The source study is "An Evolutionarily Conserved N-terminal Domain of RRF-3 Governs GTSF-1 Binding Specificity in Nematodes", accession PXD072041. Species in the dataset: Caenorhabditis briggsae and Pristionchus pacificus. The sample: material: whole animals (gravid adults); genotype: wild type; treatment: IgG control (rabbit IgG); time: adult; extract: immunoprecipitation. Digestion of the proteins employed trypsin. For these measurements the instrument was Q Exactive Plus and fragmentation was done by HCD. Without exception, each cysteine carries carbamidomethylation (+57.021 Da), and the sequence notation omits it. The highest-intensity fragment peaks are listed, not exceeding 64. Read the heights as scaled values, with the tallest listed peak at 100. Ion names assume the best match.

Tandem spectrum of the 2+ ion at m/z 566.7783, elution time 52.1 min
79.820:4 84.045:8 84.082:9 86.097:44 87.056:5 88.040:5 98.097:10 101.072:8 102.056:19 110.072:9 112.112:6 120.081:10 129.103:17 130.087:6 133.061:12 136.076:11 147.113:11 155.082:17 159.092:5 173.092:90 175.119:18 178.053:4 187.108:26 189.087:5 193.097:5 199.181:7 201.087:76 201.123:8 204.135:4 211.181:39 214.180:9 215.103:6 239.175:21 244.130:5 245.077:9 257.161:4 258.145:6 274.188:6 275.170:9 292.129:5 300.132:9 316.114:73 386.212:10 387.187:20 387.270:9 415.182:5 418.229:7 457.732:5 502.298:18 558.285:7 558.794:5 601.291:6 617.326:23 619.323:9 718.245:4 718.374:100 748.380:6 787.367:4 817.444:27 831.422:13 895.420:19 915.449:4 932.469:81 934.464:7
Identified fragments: y1 175.119, y2 274.188, y3 387.270, y4 502.298, y5 617.326, y6 718.374, y7 817.444, y8 932.469, b2 201.087, b3 316.114, b4 415.182, y2-NH3 257.161, y8-NH3 915.449, y8-H2O 2+ 457.732, a2 173.092, a4 387.187, int DV-CO 187.108, int VT 201.123, int DV 215.103, int ED 245.077, E-H2O immonium 84.045, L/I immonium 86.097, D immonium 88.040, E immonium 102.056
Possible identities:
- AEDVTDDIVR	high, 99%
Formula: C46H77N13O20 | Calculated mass: 1131.5408 Da | Matched intensity: 65% | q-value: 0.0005 | Organism: Pristionchus pacificus | Residues whose order the peaks leave open: A1-E2